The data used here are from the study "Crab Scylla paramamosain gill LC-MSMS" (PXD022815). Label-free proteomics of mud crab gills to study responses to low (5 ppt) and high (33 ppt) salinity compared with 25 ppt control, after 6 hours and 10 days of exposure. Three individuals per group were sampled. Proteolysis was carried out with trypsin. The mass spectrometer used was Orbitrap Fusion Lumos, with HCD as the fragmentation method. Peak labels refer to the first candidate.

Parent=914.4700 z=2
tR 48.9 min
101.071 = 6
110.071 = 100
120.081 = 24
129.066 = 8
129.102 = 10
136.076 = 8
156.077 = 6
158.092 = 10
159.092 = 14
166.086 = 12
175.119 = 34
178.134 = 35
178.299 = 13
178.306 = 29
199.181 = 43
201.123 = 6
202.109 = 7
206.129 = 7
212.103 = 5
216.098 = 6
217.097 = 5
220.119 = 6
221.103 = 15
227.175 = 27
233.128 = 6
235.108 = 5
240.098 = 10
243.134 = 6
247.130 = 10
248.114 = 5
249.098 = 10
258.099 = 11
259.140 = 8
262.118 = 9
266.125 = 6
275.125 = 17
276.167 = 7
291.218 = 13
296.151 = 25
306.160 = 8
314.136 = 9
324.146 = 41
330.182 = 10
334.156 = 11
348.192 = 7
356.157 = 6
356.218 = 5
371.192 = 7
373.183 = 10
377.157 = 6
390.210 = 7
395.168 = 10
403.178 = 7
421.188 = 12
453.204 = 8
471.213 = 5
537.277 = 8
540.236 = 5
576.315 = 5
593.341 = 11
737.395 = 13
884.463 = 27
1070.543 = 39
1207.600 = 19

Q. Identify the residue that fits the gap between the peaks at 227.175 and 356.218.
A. Observed difference: 129.043. Matching residue: glutamate (E). Residue mass: 129.043.

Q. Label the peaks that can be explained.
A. 175.119 (y1), 276.167 (y2), 390.210 (y3), 537.277 (y4), 737.395 (y6), 884.463 (y7), 1070.543 (y8), 1207.600 (y9), 227.175 (b2), 356.218 (b3), 158.092 (y1-NH3), 259.140 (y2-NH3), 373.183 (y3-NH3), 199.181 (a2), 201.123 (int SL), 216.098 (int NT), 217.097 (int FS-H2O), 235.108 (int FS), 243.134 (int LE), 247.130 (int HH-CO), 262.118 (int FN), 266.125 (int QH), 275.125 (int HH), 296.151 (int HW-CO), 306.160 (int WF-CO), 324.146 (int HW), 330.182 (int FSL-H2O), 334.156 (int WF), 348.192 (int FSL), 371.192 (int LEQ), 377.157 (int EQH-H2O), 395.168 (int EQH), 403.178 (int WFS-H2O), 421.188 (int WFS), 471.213 (int HWF), 101.071 (Q immonium), 110.071 (H immonium), 120.081 (F immonium), 159.092 (W immonium)

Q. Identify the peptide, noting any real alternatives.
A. LLEQHHWFSLFNTR
Chance of being right: 0.99

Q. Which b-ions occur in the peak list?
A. b2 and b3.

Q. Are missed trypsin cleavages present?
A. Zero.